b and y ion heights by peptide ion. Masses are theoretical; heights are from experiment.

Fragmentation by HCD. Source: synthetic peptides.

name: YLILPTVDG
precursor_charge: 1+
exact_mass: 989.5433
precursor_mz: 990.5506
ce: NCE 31
ions:
- mz: 191.07
  abundance: 4
  label: "y2"
- mz: 277.15
  abundance: 100
  label: "b2"
- mz: 290.13
  abundance: 14
  label: "y3"
- mz: 390.24
  abundance: 60
  label: "b3"
- mz: 391.18
  abundance: 4
  label: "y4"
- mz: 488.24
  abundance: 95
  label: "y5"
- mz: 503.32
  abundance: 7
  label: "b4"
- mz: 601.32
  abundance: 18
  label: "y6"
- mz: 701.42
  abundance: 2
  label: "b6"

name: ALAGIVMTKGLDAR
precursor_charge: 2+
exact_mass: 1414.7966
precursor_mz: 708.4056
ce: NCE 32
ions:
- mz: 175.12
  abundance: 14
  label: "y1"
- mz: 185.13
  abundance: 33
  label: "b2"
- mz: 246.16
  abundance: 100
  label: "y2"
- mz: 256.17
  abundance: 7
  label: "b3"
- mz: 313.19
  abundance: 57
  label: "b4"
- mz: 361.18
  abundance: 7
  label: "y3"
- mz: 380.72
  abundance: 2
  label: "y7 2+"
- mz: 426.27
  abundance: 22
  label: "b5"
- mz: 446.24
  abundance: 6
  label: "y8 2+"
- mz: 495.77
  abundance: 23
  label: "y9 2+"
- mz: 525.34
  abundance: 9
  label: "b6"
- mz: 531.29
  abundance: 31
  label: "y5"
- mz: 552.32
  abundance: 7
  label: "y10 2+"
- mz: 580.83
  abundance: 25
  label: "y11 2+"
- mz: 616.34
  abundance: 45
  label: "y12 2+"
- mz: 656.38
  abundance: 2
  label: "b7"
- mz: 659.38
  abundance: 21
  label: "y6"
- mz: 672.89
  abundance: 10
  label: "y13 2+"
- mz: 757.43
  abundance: 3
  label: "b8"
- mz: 760.43
  abundance: 38
  label: "y7"
- mz: 885.52
  abundance: 3
  label: "b9"
- mz: 891.47
  abundance: 73
  label: "y8"
- mz: 942.54
  abundance: 2
  label: "b10"
- mz: 990.54
  abundance: 88
  label: "y9"
- mz: 1103.62
  abundance: 8
  label: "y10"
- mz: 1160.65
  abundance: 19
  label: "y11"
- mz: 1170.66
  abundance: 19
  label: "b12"
- mz: 1231.68
  abundance: 25
  label: "y12"

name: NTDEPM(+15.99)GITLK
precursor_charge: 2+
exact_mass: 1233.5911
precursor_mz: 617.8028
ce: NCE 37
ions:
- mz: 147.11
  abundance: 65
  label: "y1"
- mz: 216.10
  abundance: 100
  label: "b2"
- mz: 260.20
  abundance: 35
  label: "y2"
- mz: 331.12
  abundance: 20
  label: "b3"
- mz: 361.24
  abundance: 88
  label: "y3"
- mz: 388.22
  abundance: 46
  label: "y7 2+"
- mz: 460.17
  abundance: 4
  label: "b4"
- mz: 474.33
  abundance: 13
  label: "y4"
- mz: 531.35
  abundance: 55
  label: "y5"
- mz: 678.39
  abundance: 16
  label: "y6"
- mz: 775.44
  abundance: 99
  label: "y7"
- mz: 904.48
  abundance: 10
  label: "y8"
- mz: 1019.51
  abundance: 16
  label: "y9"

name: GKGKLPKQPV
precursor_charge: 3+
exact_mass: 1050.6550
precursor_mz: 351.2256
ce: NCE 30
ions:
- mz: 118.09
  abundance: 14
  label: "y1"
- mz: 186.12
  abundance: 100
  label: "b2"
- mz: 215.14
  abundance: 63
  label: "y2"
- mz: 242.67
  abundance: 26
  label: "b5 2+"
- mz: 243.15
  abundance: 7
  label: "b3"
- mz: 284.68
  abundance: 26
  label: "y5 2+"
- mz: 291.19
  abundance: 3
  label: "b6 2+"
- mz: 343.20
  abundance: 5
  label: "y3"
- mz: 355.24
  abundance: 16
  label: "b7 2+"
- mz: 371.24
  abundance: 26
  label: "b4"
- mz: 419.27
  abundance: 53
  label: "b8 2+"
- mz: 433.78
  abundance: 4
  label: "y8 2+"
- mz: 467.80
  abundance: 6
  label: "b9 2+"
- mz: 471.29
  abundance: 4
  label: "y4"
- mz: 484.32
  abundance: 22
  label: "b5"
- mz: 568.35
  abundance: 31
  label: "y5"
- mz: 681.43
  abundance: 6
  label: "y6"
- mz: 709.47
  abundance: 8
  label: "b7"